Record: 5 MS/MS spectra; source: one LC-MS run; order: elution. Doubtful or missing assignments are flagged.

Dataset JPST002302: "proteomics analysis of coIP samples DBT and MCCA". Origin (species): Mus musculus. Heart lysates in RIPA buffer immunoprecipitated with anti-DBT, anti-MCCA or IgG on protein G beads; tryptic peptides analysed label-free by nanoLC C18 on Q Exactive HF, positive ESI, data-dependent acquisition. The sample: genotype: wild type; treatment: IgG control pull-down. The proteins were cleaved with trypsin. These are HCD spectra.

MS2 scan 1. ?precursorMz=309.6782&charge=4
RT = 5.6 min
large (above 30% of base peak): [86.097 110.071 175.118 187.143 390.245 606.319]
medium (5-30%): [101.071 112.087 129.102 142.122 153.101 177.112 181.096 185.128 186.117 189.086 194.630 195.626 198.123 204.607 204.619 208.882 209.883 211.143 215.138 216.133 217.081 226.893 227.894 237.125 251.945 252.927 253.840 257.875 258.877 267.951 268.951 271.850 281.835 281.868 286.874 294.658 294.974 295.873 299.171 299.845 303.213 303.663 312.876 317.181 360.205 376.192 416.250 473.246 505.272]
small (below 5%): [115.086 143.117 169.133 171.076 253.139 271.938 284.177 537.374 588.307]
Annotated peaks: int. TI-28 at 187.143, y5 at 606.319, Imm-L/I at 86.097, y3 at 390.245, y1 at 175.118, y3^2 at 195.626, y4 at 505.272, y5^2 at 303.663, b2 at 216.133, b3 at 317.181, b2-18 at 198.123, int. TI at 215.138, b4 at 416.250, y6^2 at 360.205, b3-18 at 299.171, y2 at 303.213, int. TD at 217.081, y5-18^2 at 294.658, Imm-R-17 at 112.087, int. ST at 189.086, int. ST-18 at 171.076, y4^2 at 253.139, y5-18 at 588.307
Best match: KSTVTITDSKR (confident, 99%)
Formula: C51H94N16O19; Error: -3.6 ppm; From protein: Titin (Ttn, A2ASS6); Location: 15534-15544; Residues whose order the peaks leave open: K1-S2

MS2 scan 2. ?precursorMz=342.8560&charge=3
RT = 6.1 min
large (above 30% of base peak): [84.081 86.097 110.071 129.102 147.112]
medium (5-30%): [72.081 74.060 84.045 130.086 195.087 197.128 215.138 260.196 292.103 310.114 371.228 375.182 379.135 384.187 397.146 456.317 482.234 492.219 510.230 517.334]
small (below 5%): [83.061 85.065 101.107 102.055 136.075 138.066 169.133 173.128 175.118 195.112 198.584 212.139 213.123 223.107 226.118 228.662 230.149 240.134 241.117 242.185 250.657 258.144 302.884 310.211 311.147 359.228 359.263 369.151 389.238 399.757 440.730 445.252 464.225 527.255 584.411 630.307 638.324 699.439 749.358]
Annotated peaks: y1-18 at 129.102, Imm-K-17 at 84.081, Imm-L/I at 86.097, Imm-H at 110.071, y1 at 147.112, y1-17 at 130.086, b4 at 397.146, y2 at 260.196, y3-18 at 371.228, b4-18 at 379.135, b3 at 310.114, b5 at 510.230, b2 at 195.087, b7^2 at 384.187, b5-18 at 492.219, b3-18 at 292.103, a5 at 482.234, b7-18^2 at 375.182, y4 at 517.334, Imm-E-18 at 84.045, y1^2 at 74.060, y3 at 389.238, int. KE-18 at 240.134, Imm-E at 102.055, y4-17^2 at 250.657, y2-18 at 242.185, a4 at 369.151, y6^2 at 359.228, y6-18 at 699.439, b8^2 at 440.730, b6 at 638.324, int. KE at 258.144, b7-18 at 749.358, y8^2 at 445.252, Imm-K at 101.107, int. KE-28 at 230.149
Best match: HGDSLKEIK (confident, 99%)
Formula: C44H75N13O15; Error: -4.3 ppm; Residues whose order the peaks leave open: none

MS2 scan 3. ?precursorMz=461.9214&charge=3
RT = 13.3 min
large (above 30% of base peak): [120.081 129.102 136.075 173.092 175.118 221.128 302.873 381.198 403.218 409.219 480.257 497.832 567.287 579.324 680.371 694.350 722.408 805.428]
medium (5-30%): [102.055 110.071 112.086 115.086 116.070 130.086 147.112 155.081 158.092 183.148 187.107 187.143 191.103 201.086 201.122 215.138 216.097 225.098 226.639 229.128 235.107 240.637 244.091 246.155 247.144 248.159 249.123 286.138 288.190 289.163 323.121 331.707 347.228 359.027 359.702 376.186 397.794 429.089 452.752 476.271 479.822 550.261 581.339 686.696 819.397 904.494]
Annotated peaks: y4 at 480.257, y1 at 175.118, b7 at 805.428, y6 at 694.350, b7^2 at 403.218, b3 at 381.198, Imm-Y at 136.075, y5 at 579.324, y3 at 409.219, b5^2 at 289.163, y1-17 at 158.092, b2 at 225.098, Imm-H at 110.071, y2-17 at 229.128, b4^2 at 240.637, y2 at 246.155, b8 at 904.494, Imm-R-17 at 112.086, b8^2 at 452.752, int. DVA at 286.138, b3^2 at 191.103
Best match: SHRVPLDVAYAR (confident, 99%)
Formula: C61H98N20O17; Error: +0.4 ppm; From protein: Plectin (Plec, Q9QXS1); Location: 3293-3304; Residues whose order the peaks leave open: S1-H2

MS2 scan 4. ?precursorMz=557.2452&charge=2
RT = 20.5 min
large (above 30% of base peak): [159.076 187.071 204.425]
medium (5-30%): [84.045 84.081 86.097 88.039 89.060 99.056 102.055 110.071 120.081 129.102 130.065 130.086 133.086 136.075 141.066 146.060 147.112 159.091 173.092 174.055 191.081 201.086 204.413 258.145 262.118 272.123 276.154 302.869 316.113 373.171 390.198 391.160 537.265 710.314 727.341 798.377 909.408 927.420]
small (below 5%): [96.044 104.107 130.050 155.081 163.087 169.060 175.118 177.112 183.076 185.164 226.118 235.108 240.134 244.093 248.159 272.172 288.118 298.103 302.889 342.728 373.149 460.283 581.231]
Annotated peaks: no assignments
Best match: none found

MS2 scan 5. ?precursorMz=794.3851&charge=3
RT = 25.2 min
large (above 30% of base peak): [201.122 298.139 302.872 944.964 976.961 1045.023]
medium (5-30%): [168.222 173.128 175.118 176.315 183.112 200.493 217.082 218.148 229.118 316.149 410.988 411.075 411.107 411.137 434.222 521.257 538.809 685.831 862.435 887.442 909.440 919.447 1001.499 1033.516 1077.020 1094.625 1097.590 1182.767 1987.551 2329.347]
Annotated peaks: a2 at 201.122, y18^2 at 976.961, y18-64^2 at 944.964, b3-18 at 298.139, y20-64^2 at 1045.023, y2 at 218.148, b2 at 229.118, b3 at 316.149, y17^2 at 919.447, y20^2 at 1077.020, y19-64^2 at 1001.499, y4 at 434.222, y19^2 at 1033.516, y9 at 909.440, y5 at 521.257, int. DT at 217.082
Best match: DLSIDDTSQIRVEAM(+15.99)GISSEAK (fairly confident, 90%)
Formula: C97H165N27O40S; Error: -3.9 ppm; From protein: Titin (Ttn, A2ASS6); Location: 13778-13799; Residues whose order the peaks leave open: D1-L2, D6-E13, A14-I17, S19-E20, A21-K22